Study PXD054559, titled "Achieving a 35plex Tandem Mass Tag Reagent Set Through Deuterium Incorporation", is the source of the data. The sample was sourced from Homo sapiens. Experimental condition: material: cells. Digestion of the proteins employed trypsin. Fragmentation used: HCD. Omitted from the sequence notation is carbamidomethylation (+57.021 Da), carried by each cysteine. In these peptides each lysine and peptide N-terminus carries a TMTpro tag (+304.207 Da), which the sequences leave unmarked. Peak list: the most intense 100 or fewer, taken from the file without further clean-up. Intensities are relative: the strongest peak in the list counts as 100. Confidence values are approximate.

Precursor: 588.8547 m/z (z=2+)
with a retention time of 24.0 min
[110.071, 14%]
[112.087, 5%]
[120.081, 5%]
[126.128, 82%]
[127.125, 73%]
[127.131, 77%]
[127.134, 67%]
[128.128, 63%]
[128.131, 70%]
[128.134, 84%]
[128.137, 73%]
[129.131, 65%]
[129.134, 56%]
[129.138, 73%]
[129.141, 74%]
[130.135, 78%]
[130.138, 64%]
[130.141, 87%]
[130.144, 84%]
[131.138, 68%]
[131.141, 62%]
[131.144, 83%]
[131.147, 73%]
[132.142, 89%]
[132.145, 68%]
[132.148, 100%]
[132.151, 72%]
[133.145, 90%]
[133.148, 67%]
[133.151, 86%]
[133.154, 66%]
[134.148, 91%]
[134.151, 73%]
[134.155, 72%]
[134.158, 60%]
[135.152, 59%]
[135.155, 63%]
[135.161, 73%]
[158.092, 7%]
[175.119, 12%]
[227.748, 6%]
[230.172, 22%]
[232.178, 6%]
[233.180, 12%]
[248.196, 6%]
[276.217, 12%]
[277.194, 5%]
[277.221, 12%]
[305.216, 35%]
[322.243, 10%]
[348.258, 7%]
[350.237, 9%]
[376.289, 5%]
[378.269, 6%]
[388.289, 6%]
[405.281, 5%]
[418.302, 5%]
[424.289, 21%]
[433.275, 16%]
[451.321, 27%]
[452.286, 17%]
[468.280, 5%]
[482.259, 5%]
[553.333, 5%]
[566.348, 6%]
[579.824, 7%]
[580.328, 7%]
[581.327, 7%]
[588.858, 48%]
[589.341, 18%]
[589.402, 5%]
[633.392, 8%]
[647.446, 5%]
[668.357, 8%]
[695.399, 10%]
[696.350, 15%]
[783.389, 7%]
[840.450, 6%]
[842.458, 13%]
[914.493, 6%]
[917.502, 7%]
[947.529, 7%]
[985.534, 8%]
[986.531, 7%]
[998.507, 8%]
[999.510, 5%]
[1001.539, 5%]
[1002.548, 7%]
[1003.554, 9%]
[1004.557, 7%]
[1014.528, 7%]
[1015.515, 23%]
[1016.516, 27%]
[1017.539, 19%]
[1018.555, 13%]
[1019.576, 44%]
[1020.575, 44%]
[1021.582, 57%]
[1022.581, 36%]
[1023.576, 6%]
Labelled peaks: 112.09 imm. R-NH3, 126.13 reporter, 127.13 reporter, 127.13 reporter, 127.13 reporter, 128.13 reporter, 128.13 reporter, 128.13 reporter, 128.14 reporter, 129.13 reporter, 129.13 reporter, 129.14 reporter, 129.14 reporter, 130.14 reporter, 130.14 reporter, 130.14 reporter, 130.14 reporter, 131.14 reporter, 131.14 reporter, 131.14 reporter, 131.15 reporter, 132.14 reporter, 132.15 reporter, 132.15 reporter, 132.15 reporter, 133.15 reporter, 133.15 reporter, 133.15 reporter, 133.15 reporter, 134.15 reporter, 134.15 reporter, 134.16 reporter, 134.16 reporter, 135.15 reporter, 135.16 reporter, 135.16 reporter, 158.09 y(1)-NH3, 175.12 y(1), 305.22 intact tag, 405.28 a(1), 433.28 b(1), 588.86 precursor 2+, 633.39 b(3)
First choice: QLSLAQGR
Assignment confidence: 0.90
Mods: only the fixed ones | Molecular formula: C44[13C]7H90N14[15N]2O15 | Error: +0.1 ppm | Share of listed intensity explained: 80% | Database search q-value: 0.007 | Protein's organism: Homo sapiens | Residues the ladder does not order: L2-S3, L4-G7